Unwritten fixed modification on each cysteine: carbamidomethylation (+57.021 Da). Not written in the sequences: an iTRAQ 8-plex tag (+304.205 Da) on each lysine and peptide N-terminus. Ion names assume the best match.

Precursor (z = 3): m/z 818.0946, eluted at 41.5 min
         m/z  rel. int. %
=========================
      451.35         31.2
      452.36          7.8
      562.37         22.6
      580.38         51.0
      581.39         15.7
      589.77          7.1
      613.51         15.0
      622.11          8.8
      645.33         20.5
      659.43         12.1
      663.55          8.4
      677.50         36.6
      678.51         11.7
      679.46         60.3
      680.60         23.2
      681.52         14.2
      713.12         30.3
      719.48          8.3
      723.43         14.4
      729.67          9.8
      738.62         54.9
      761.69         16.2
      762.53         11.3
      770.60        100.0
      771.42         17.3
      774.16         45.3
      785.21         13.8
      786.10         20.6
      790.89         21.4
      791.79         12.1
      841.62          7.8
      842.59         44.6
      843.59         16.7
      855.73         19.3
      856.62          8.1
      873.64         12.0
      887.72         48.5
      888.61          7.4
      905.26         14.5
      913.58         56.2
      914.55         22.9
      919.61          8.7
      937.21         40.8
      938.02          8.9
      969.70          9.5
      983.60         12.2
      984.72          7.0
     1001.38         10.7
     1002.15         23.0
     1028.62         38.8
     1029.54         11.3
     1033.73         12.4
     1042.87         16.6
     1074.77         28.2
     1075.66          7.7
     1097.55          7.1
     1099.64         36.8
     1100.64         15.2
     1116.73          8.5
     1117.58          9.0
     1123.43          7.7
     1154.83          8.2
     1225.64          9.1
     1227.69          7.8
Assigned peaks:
  451.35 y_1+ +K
  580.38 y_2+ +E
  679.46 y_3+ +V
  842.59 y_4+ +Y
  913.58 y_5+ +A
  1028.62 y_6+ +D
  1099.64 y_7+ +A
  1227.69 y_8+ +Q
  723.43 b_3+ +M[Oxidation]RD
  983.60 b_5+ +FI
  1097.55 b_6+ +N
  1225.64 b_7+ +Q
  613.51 b_7++
  677.50 b_8++ +Q
  713.12 b_9++ +A
  770.60 b_10++ +D
  887.72 b_12++ +AY
  937.21 b_13++ +V
  562.37 y_2-H2O+
  1001.38 y_14++ or b_14++
  581.39 y_2+ isotope
  680.60 y_3+ isotope
  843.59 y_4+ isotope
  914.55 y_5+ isotope
  984.72 b_5+ isotope
  1029.54 y_6+ isotope
  1100.64 y_7+ isotope
Proposed sequence: M[Oxidation]RDFINQQADAYVEK
Confidence: 0.99
Chemical formula: C93[13C]14H170N28[15N]2O33S | Mass error: -2.4 ppm | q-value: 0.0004 | Protein match: Secretogranin-3 (Scg3, P47868) | Measured neutral mass: 2451.262 Da | Order not shown by the fragments: M1-D3, F4-I5

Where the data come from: Species sampled: Rattus rattus. The sample: material: INS-1E insulinoma cells; strain: INS-1E. Digestion protease: trypsin. Tandem mass spectra were obtained on LTQ Orbitrap Velos by means of CID fragmentation. MS2 resolution: low (0.5 m/z tolerance).